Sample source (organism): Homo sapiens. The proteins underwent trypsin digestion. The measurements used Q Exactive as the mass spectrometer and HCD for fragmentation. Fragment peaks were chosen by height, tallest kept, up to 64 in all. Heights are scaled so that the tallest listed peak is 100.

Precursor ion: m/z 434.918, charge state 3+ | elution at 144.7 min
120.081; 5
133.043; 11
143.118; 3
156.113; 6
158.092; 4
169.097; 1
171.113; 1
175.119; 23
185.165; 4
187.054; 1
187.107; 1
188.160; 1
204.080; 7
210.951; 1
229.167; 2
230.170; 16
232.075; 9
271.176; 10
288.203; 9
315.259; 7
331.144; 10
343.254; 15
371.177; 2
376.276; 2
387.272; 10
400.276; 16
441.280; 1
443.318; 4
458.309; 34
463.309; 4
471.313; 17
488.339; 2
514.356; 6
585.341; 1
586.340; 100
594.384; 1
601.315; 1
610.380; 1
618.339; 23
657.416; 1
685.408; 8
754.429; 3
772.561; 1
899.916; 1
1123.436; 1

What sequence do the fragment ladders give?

Precursor neutral mass is 1301.732 Da (m/z 434.918, charge state 3+).

With water plus a proton (19.018) as the starting point, the y ladder from the C-terminus reads:
y1 175.119: +156.101 = R
y2 288.203: +113.084 = L/I
y3 387.272: +99.069 = V
y4 458.309: +71.037 = A
y5 618.339: +160.030 = C(+57.02)
Spacing between the final y ion and MH+: 684.40 = an unresolved gap

b ladder, starting at 1.007 for a proton, read from the N-terminus:
b1 343.254: +342.247 = L/I with the terminal +229.16
b2 400.276: +57.022 = G
b3 471.313: +71.037 = A
b4 586.340: +115.027 = D
b5 685.408: +99.068 = V

Result: (+229.16)-LGADVC(+57.02)AVLR, 1301.733 Da (calculated). The ladders do not distinguish L from I.

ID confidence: confident, 99%
Explained peaks: 175.119 = y1+ +R; 288.203 = y2+ +L; 387.272 = y3+ +V; 458.309 = y4+ +A; 618.339 = y5+ +C(+57.02); 343.254 = b1+ +(+229.16)-L; 400.276 = b2+ +G; 471.313 = b3+ +A; 586.340 = b4+ +D; 685.408 = b5+ +V; 158.092 = y1-NH3+; 271.176 = y2-NH3+; 441.280 = y4-NH3+; 601.315 = y5-NH3+; 315.259 = a1+; 443.318 = a3+; 657.416 = a5+; 143.118 = int. AV-CO; 171.113 = int. AV; 204.080 = int. C(+57.02)A-CO; 232.075 = int. C(+57.02)A; 331.144 = int. VC(+57.02)A; 133.043 = immonium C(cam); 230.170 = cleaved tag